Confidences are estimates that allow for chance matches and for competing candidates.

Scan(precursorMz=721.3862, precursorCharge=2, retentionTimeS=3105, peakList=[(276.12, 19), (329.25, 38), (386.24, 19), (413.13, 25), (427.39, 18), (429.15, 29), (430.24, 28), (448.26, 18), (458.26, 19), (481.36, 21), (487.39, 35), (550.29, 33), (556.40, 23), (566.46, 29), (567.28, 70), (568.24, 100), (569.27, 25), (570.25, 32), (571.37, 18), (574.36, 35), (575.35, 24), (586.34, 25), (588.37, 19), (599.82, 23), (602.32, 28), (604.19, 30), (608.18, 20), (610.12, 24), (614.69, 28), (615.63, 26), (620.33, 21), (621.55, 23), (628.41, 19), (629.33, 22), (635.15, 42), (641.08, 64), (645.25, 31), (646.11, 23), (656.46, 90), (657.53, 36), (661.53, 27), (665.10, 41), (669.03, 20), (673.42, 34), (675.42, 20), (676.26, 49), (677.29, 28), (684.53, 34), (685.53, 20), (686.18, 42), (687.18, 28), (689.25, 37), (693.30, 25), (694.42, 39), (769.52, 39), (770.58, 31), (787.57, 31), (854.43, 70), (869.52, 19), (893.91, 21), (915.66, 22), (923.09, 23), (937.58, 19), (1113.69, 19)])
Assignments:
y3 329.25
b4 429.15
y5 487.39
y6-H2O 556.40
y6 574.36
a6 628.41
b6 656.46
b6 M+1 657.53
y7 673.42
b7 769.52
b9-H2O 937.58
b11 1113.69
Call: [+42.0106]-LESGVQIVSGTPGR
Conf.: probable
Mods: acetylation on the N-terminus
Chemical formula: C61H104N18O22
Theoretical neutral mass: 1440.7573 Da
Explained intensity: 21%
Backbone bonds with an ion: 6 of 13
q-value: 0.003
Protein: Probable eukaryotic initiation factor 4A (TCDM_08391, V5ASE8)
Location: 138-151
Taxon: Trypanosoma cruzi
Order not fixed by the main ion series: L1-G4, V5-Q6, G10-T11, P12-R14

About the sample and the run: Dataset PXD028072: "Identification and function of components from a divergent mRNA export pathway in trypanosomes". Material from Trypanosoma cruzi Dm28c was analysed. The peptides come from proteins digested with trypsin. Instrument used: LTQ Orbitrap XL ETD. Fragments were measured at unit resolution, so match them within 0.5 m/z.